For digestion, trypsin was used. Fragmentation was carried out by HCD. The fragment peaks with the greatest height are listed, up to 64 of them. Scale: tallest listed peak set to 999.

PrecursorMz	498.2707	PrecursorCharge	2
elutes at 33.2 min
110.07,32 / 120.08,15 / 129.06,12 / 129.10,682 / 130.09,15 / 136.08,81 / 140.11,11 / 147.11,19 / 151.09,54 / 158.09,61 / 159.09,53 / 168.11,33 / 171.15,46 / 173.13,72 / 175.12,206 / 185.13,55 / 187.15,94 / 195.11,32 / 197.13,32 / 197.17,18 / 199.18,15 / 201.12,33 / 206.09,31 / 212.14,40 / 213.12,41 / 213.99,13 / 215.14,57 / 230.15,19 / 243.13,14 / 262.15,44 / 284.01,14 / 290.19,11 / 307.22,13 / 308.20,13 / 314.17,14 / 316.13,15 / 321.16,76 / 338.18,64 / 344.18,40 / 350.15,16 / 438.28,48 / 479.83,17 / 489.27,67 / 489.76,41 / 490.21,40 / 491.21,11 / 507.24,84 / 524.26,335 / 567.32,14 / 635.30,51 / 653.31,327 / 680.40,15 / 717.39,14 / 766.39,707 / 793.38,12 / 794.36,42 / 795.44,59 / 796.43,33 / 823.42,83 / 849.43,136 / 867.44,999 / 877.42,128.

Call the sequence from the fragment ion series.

The precursor ion (m/z 498.2707, charge 2+) has a neutral mass of 994.527 Da.

y ladder as read from the C-terminus, with water plus a proton (19.018) as the base:
y1 175.12: +156.10 = R
y2 338.18: +163.06 = Y
y3 524.26: +186.08 = W
y4 653.31: +129.05 = E
y5 766.39: +113.08 = L/I
y6 867.44: +101.05 = T
From the last y ion up to MH+: 128.09 = K

Sequence matched: KTIEWYR (theoretical mass 994.524 Da). The ladders do not distinguish L from I.

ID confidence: 99%
Fragment assignments: 136.08 (Y immonium), 158.09 (y1-NH3), 159.09 (W immonium), 175.12 (y1), 187.15 (int(TI-CO)), 197.13 (int(TI-H2O)), 212.14 (b2-H2O), 213.12 (b2-NH3), 215.14 (int(TI)), 230.15 (b2), 243.13 (int(IE)), 316.13 (int(EW)), 321.16 (y2-NH3), 338.18 (y2), 344.18 (int(TIE)), 350.15 (int(WY)), 489.27 (precursor-H2O(2+)), 489.76 (precursor-NH3(2+)), 507.24 (y3-NH3), 524.26 (y3), 635.30 (y4-H2O), 653.31 (y4), 766.39 (y5), 849.43 (y6-H2O), 867.44 (y6)